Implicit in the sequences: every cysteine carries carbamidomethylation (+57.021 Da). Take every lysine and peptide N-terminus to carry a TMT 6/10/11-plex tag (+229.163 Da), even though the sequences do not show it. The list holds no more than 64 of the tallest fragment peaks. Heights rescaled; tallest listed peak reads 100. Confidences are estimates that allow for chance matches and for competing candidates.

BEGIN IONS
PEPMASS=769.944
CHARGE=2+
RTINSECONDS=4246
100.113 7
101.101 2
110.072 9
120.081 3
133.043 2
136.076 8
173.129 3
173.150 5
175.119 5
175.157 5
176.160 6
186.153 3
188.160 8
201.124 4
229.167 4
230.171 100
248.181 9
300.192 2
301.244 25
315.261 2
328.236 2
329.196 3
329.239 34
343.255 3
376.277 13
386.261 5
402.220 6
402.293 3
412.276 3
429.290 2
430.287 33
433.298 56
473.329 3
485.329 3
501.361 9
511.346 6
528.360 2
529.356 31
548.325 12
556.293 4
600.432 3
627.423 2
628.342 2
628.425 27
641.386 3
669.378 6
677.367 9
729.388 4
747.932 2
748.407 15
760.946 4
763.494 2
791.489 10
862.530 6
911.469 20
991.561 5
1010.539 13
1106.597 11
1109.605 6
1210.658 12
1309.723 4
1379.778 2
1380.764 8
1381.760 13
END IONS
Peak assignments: 376.28 y1 +K, 433.30 y2 +G, 548.33 y3 +D, 677.37 y4 +E, 748.41 y5 +A, 911.47 y6 +Y, 1010.54 y7 +V, 1109.61 y8 +V, 1210.66 y9 +T, 329.24 b1 +V, 430.29 b2 +T, 529.36 b3 +V, 628.43 b4 +V, 791.49 b5 +Y, 862.53 b6 +A, 991.56 b7 +E, 1106.60 b8 +D, 412.28 b2-H2O, 511.35 b3-H2O, 301.24 a1, 402.29 a2, 501.36 a3, 600.43 a4, 763.49 a5, 760.95 precursor-H2O 2+, 173.13 int TV-CO, 201.12 int TV, 300.19 int TVV, 136.08 imm. Y, 230.17 cleaved tag
Peptide candidates:
1) VTVVYAEDGK: 99%
Mods: only the fixed ones
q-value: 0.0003
Protein's organism: Bos taurus
Precursor neutral mass: 1537.873 Da

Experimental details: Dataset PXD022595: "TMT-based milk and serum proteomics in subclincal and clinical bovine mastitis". Taxon: Bos taurus. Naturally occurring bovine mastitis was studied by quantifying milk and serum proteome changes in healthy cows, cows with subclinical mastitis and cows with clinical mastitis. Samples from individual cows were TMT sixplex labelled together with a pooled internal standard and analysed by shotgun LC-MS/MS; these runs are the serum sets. Conditions of this sample: material: serum. Proteins were digested with trypsin. Note that the instrument was Q Exactive.